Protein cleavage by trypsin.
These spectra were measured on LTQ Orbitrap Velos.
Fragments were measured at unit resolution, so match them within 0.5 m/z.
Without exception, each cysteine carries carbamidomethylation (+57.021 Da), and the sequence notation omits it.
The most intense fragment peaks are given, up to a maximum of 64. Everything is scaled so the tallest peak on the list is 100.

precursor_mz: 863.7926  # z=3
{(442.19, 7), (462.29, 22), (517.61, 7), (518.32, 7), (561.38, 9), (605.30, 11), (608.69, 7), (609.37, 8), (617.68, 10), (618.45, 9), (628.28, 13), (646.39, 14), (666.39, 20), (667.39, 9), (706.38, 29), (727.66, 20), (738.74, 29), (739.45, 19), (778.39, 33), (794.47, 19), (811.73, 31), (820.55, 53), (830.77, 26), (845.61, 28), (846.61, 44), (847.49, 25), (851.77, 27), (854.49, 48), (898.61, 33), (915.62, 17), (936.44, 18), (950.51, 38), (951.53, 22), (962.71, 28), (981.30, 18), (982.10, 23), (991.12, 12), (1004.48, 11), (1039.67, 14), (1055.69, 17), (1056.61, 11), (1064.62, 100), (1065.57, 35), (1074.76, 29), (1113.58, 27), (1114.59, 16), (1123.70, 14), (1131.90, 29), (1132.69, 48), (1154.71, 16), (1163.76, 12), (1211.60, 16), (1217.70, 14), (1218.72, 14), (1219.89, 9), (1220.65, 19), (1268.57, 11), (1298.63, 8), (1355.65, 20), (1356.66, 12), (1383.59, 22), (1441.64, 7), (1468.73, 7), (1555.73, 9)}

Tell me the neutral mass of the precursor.
2588.356 Da, obtained as 3 × (m/z − 1.00728).

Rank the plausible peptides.
VGAVDADK[+4.0251]HHSLGGQYGVQGFPTIK[+4.0251], probability 99%

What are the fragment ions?
| m/z | ion |
|---|---|
| 442.19 | b5 |
| 462.29 | y4 |
| 517.61 | b10^2 |
| 561.38 | b11^2 |
| 608.69 | b12-18^2 |
| 609.37 | y5 |
| 617.68 | b12^2 |
| 628.28 | b7 |
| 646.39 | b13^2 |
| 666.39 | y6 |
| 667.39 | y6 iso1 |
| 738.74 | b15^2 |
| 778.39 | y15^2 |
| 794.47 | y7 |
| 811.73 | y23^3 or b16-18^2 |
| 820.55 | b16^2 |
| 846.61 | y16^2 |
| 898.61 | b18^2 |
| 915.62 | y17^2 |
| 950.51 | y9 |
| 951.53 | y9 iso1 |
| 962.71 | b19^2 |
| 991.12 | b20^2 |
| 1055.69 | b21-18^2 |
| 1064.62 | b21^2 |
| 1074.76 | y20^2 |
| 1113.58 | y10 |
| 1114.59 | y10 iso1 |
| 1154.71 | b23-18^2 |
| 1163.76 | b23^2 |
| 1298.63 | y12 |
| 1355.65 | y13 |
| 1356.66 | y13 iso1 |
| 1468.73 | y14 |
| 1555.73 | y15 |

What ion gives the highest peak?
m/z 1064.62 is identified as b21^2, representing the first 21 residues (VGAVDADKHHSLGGQYGVQGF), charge 2+.